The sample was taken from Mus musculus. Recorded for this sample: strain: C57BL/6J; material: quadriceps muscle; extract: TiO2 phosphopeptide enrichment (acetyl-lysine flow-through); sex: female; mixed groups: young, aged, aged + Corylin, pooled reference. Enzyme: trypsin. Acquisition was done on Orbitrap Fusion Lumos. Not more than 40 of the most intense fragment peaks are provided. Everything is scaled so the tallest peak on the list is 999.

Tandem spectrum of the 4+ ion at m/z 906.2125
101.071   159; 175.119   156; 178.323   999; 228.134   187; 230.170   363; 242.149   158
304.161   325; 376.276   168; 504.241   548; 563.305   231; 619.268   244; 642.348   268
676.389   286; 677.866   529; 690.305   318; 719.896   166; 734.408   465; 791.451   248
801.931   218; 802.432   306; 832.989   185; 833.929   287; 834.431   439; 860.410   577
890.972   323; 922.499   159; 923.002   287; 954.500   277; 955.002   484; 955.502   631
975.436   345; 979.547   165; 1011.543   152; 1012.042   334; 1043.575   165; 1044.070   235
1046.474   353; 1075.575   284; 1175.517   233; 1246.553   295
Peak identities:
- Q immonium, 101.07
- y1+, 175.12
- whole tag, 230.17
- int GLA, 242.15
- y2+, 304.16
- y4+, 504.24
- b3+, 563.31
- y5+, 619.27
- b4+, 676.39
- y6+, 690.31
- b10++, 833.93
- b10++ isotope, 834.43
- y8+, 860.41
- b12++, 954.50
- b12++ isotope, 955.00
- b12++ 2nd isotope, 955.50
- y9+, 975.44
- y10+, 1046.47
- y11+, 1175.52
- y12+, 1246.55
Match: [TMT6plex]-M[Dioxidation]VALM[Oxidation]QEK[TMT6plex]NDLQLQVQAEADGLADAEER, 0.90
Molecular formula: C145[13C]8H255N39[15N]2O55S2
Calculated monoisotopic mass: 3620.8068 Da
Error: +3.9 ppm
Share of listed intensity explained: 53%
Organism: Mus musculus
Observed mass: 3620.821 Da
Stretches of unproven order: M1-A3, M5-D10, L11-Q12, L13-Q16, G21-L22, A25-E26